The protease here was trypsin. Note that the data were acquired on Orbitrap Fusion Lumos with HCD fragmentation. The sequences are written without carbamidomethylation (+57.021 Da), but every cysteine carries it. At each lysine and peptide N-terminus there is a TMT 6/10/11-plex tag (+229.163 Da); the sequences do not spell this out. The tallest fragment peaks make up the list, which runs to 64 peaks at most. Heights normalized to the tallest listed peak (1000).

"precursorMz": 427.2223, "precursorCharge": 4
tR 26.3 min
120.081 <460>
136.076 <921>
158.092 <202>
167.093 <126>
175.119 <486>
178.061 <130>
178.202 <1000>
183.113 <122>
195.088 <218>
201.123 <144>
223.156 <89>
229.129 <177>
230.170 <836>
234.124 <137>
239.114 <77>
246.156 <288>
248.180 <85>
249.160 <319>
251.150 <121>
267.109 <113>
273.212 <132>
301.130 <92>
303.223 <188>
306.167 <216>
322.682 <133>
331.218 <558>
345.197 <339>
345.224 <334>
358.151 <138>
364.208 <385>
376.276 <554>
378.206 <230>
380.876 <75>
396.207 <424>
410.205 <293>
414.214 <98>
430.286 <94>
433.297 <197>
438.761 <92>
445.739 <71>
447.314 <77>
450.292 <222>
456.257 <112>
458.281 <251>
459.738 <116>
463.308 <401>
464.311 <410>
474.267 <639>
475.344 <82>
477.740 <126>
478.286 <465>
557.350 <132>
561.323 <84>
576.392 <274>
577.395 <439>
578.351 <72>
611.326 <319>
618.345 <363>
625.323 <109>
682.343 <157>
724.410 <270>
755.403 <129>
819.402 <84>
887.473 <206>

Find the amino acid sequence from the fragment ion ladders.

Precursor m/z = 427.2223, charge = 4+, neutral mass = 1704.860 Da.

The y ladder begins at 19.018 (water plus a proton) and is read from the C-terminus:
y1 175.119: +156.101 = R
y2 246.156: +71.037 = A
y3 345.224: +99.068 = V
y4 474.267: +129.043 = E
y5 611.326: +137.059 = H
y6 724.410: +113.084 = L/I
y7 887.473: +163.063 = Y
MH+ - last y ion: 818.39 = a gap of unknown composition

Stepping through the b ions from the N-terminus, beginning from a proton (1.007):
b1 331.218: +330.211 = T with the terminal +229.16
b2 478.286: +147.068 = F
b3 625.323: +147.037 = M(+15.99)
b4 682.343: +57.020 = G
b5 819.402: +137.059 = H

The spectrum matches TFM(ox)GHYLHEVAR, whose calculated mass is 1704.861 Da. Note that the steps do not separate L from I.

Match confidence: 99%
Annotation: 175.12 (y1) | 246.16 (y2) | 345.22 (y3) | 474.27 (y4) | 611.33 (y5) | 306.17 (y5(2+)) | 724.41 (y6) | 887.47 (y7) | 331.22 (b1) | 478.29 (b2) | 625.32 (b3) | 682.34 (b4) | 819.40 (b5) | 410.21 (b5(2+)) | 158.09 (y1-17) | 229.13 (y2-17) | 456.26 (y4-18) | 561.32 (b3-64) | 618.35 (b4-64) | 755.40 (b5-64) | 303.22 (a1) | 450.29 (a2) | 167.09 (GH-28 internal) | 195.09 (GH internal) | 223.16 (LH-28 internal) | 239.11 (HE-28 internal) | 251.15 (LH internal) | 267.11 (HE internal) | 301.13 (HY internal) | 358.15 (GHY internal) | 414.21 (HYL internal) | 120.08 (imm F) | 136.08 (imm Y) | 230.17 (whole tag)